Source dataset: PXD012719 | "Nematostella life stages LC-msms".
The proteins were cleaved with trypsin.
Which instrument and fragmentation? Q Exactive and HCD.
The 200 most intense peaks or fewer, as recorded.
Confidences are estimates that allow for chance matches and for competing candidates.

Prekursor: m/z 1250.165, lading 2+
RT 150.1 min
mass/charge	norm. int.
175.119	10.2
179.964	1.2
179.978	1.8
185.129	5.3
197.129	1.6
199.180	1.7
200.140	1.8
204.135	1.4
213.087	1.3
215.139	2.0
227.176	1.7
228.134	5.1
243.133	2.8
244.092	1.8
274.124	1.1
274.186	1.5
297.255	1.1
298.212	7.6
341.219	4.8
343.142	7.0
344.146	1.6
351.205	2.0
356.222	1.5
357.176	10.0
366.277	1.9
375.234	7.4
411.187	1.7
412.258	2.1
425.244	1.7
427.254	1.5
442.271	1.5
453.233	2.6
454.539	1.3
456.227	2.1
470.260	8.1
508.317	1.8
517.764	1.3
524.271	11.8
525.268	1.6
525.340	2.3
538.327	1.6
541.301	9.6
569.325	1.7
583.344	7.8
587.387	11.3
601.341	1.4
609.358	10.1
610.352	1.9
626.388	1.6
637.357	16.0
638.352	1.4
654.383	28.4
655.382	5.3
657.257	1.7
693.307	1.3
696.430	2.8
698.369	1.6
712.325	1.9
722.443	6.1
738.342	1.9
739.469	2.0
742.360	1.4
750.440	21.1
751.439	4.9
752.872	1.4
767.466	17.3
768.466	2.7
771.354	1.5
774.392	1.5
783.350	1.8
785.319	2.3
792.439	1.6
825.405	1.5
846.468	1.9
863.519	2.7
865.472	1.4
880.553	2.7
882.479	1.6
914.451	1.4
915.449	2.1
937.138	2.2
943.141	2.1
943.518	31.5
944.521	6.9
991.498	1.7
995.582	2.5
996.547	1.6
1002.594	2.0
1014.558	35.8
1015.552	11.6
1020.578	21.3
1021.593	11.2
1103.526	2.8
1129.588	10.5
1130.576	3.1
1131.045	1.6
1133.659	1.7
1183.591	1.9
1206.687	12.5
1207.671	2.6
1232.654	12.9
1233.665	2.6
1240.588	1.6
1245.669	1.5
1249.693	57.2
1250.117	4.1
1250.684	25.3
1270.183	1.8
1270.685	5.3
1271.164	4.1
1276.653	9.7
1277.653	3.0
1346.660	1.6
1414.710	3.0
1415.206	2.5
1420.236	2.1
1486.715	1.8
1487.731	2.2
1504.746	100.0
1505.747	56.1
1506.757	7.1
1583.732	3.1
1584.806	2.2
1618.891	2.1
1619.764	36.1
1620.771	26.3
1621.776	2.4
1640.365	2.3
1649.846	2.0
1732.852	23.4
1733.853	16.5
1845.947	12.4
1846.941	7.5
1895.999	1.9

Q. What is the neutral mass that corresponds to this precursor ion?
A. Take the m/z, subtract 1.00728, multiply what remains by 2, and you get 2498.315 Da.

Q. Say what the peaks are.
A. 175.119 y(1)+ | 185.129 b(2)+ | 199.180 internal-IL-CO | 200.140 internal-NL-CO | 213.087 internal-DP | 215.139 internal-LE-CO | 227.176 internal-IL | 228.134 internal-NL | 243.133 internal-LE | 244.092 internal-EN | 274.186 y(2)+ | 298.212 b(3)+ | 341.219 internal-NLL | 357.176 internal-LEN | 375.234 y(3)+ | 427.254 b(4)+ | 470.260 internal-ILEN | 524.271 b(5)-NH3+ | 541.301 b(5)+ | 587.387 y(5)+ | 626.388 a(6)+ | 637.357 b(6)-NH3+ | 654.383 b(6)+ | 655.382 b(6)+ 13C | 739.469 a(7)+ | 750.440 b(7)-NH3+ | 751.439 b(7)-NH3+ 13C | 752.872 y(14)++ | 767.466 b(7)+ | 768.466 b(7)+ 13C | 846.468 y(8)+ | 863.519 b(8)-NH3+ | 880.553 b(8)+ | 943.518 y(9)+ | 944.521 y(9)+ 13C | 995.582 b(9)+ | 996.547 y(10)-H2O+ | 1014.558 y(10)+ | 1015.552 y(10)+ 13C | 1129.588 y(11)+ | 1276.653 y(12)+ | 1277.653 y(12)+ 13C | 1486.715 y(14)-H2O+ | 1487.731 y(14)-NH3+ | 1504.746 y(14)+ | 1505.747 y(14)+ 13C | 1506.757 y(14)+ 13C2 | 1619.764 y(15)+ | 1620.771 y(15)+ 13C | 1621.776 y(15)+ 13C2 | 1732.852 y(16)+ | 1733.853 y(16)+ 13C | 1845.947 y(17)+ | 1846.941 y(17)+ 13C

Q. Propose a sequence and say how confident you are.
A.
  AILENLLLDPMFDAPGSDIVTVR (99%)

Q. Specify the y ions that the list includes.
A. y1, y2, y3, y5, y8, y9, y10, y11, y12, y14, y15, y16 and y17.

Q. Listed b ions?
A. b2, b3, b4, b5, b6, b7, b8 and b9.

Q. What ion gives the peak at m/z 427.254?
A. At m/z 427.254: b(4)+, corresponding to the first 4 residues (AILE), charge 1+.